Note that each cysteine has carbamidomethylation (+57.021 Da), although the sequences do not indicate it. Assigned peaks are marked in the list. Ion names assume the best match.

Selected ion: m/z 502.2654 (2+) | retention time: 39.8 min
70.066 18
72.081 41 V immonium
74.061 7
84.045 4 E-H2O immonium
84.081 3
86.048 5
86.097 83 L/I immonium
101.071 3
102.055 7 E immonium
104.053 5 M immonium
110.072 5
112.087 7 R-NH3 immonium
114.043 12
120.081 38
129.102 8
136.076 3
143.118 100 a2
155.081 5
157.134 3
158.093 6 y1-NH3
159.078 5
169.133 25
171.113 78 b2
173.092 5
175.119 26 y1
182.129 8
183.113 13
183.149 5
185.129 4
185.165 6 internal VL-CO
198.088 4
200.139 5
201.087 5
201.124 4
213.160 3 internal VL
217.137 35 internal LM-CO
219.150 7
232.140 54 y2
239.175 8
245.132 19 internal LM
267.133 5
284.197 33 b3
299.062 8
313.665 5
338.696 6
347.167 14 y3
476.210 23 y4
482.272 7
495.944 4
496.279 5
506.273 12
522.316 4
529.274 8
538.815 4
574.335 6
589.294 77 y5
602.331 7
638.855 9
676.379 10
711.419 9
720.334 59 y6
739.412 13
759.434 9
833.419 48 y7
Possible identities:
1. AVLMLEDGR (prob. 99%)
PTMs: none
Formula: C42H74N12O14S
Monoisotopic mass: 1002.5168 Da
Backbone bonds with an ion: 7 of 8
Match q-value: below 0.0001
Protein match: Carbamoyl phosphate synthase small chain (carA, Q0RF80)
Location: 36-44
Species: Frankia alni
Order not shown by the fragments: A1-V2

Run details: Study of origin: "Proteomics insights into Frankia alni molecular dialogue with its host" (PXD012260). The sample was obtained from Frankia alni ACN14a. The sample: strain: ACN14a. Digestion enzyme: trypsin. Acquisition was done on Q Exactive.